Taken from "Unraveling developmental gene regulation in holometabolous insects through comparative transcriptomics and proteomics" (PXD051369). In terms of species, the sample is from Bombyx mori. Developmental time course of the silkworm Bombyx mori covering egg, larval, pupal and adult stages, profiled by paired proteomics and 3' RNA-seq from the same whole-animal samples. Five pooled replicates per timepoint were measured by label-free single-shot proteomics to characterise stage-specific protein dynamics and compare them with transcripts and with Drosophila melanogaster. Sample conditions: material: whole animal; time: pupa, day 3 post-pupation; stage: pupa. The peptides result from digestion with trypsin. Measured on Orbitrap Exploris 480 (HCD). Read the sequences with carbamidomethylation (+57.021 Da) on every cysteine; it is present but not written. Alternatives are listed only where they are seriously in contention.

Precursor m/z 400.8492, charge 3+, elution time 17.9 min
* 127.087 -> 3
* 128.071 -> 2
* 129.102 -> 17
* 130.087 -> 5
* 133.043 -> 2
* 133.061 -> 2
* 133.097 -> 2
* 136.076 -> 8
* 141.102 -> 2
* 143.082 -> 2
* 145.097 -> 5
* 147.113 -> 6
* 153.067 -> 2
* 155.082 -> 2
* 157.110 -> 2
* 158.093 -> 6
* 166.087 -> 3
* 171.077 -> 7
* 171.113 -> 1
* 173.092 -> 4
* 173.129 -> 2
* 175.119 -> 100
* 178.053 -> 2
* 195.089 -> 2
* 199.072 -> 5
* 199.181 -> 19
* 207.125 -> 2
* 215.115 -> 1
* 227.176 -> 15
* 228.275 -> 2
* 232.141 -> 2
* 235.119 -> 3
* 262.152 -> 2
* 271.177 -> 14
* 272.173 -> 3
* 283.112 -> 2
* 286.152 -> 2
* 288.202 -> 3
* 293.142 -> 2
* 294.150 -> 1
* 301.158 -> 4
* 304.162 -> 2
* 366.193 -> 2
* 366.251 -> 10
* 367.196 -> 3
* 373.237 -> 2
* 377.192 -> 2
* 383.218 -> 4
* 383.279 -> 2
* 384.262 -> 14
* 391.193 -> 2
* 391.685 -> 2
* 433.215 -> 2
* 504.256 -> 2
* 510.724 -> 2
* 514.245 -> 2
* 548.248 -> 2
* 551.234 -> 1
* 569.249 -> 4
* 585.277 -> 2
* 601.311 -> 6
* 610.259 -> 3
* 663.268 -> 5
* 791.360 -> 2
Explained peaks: y1 = 175.119, imm. Y = 136.076, y1-NH3 = 158.093, y6 = 663.268, y4 = 433.215, y2 = 262.152, y7 = 791.360, y5 = 548.248, y1-H2O = 157.110, y9++ = 551.234
Potential peptides:
1. VM[+15.9949]YKDDGNSR (prob. 99%)
Modifications: oxidation on M2
Chemical formula: C48H77N15O19S
Calculated monoisotopic mass: 1199.5241 Da
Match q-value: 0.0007